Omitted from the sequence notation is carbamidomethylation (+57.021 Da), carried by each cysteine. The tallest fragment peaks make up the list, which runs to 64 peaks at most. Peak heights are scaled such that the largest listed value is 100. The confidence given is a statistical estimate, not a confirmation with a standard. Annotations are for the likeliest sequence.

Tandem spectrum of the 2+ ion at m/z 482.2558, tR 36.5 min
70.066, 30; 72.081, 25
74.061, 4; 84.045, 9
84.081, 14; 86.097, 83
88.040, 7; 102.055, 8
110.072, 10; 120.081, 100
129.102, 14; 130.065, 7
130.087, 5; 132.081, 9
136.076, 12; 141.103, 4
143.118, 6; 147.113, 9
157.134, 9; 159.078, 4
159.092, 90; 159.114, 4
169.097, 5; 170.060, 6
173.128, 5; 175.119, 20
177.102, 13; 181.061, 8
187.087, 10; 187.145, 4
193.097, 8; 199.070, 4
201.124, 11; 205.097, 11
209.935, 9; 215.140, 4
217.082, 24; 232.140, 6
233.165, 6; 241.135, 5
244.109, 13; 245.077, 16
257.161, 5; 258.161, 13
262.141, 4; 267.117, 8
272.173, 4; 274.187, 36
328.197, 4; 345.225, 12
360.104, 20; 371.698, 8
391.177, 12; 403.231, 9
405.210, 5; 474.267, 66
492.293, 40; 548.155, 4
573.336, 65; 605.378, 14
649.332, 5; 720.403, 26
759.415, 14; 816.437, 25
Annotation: 175.119 = y1 +R | 274.187 = y2 +V | 403.231 = y3 +E | 474.267 = y4 +A | 573.336 = y5 +V | 759.415 = y6 +W | 816.437 = y7 +G | 205.097 = b2 +FG | 391.177 = b3 +W | 257.161 = y2-NH3 | 371.698 = y6-NH3 2+ | 187.087 = b2-H2O | 177.102 = a2 | 244.109 = internal GW | 72.081 = imm. V | 84.045 = imm. E-H2O | 102.055 = imm. E | 120.081 = imm. F | 159.092 = imm. W
Candidates:
#1 FGWVAEVR: 99%
PTMs: none
Molecular formula: C46H66N12O11
Theoretical neutral mass: 962.4974 Da
Error: -0.4 ppm
Explained intensity: 51%
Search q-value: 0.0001
From protein: DNA-directed RNA polymerase subunit beta (TGGT1_258210, A0A125YPG5)
Species: Toxoplasma gondii

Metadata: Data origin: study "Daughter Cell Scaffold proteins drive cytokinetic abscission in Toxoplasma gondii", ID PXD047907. This sample is of Toxoplasma gondii GT1 origin. Tachyzoite lysates immunoprecipitated with anti-HA (Protein A beads); inputs urea/trypsin digested, IPs digested with iST kit (Trypsin/LysC); nanoLC C18 90 min gradient on Q Exactive HF, DDA top20 HCD. Sample details: material: tachyzoites. The proteins underwent trypsin digestion.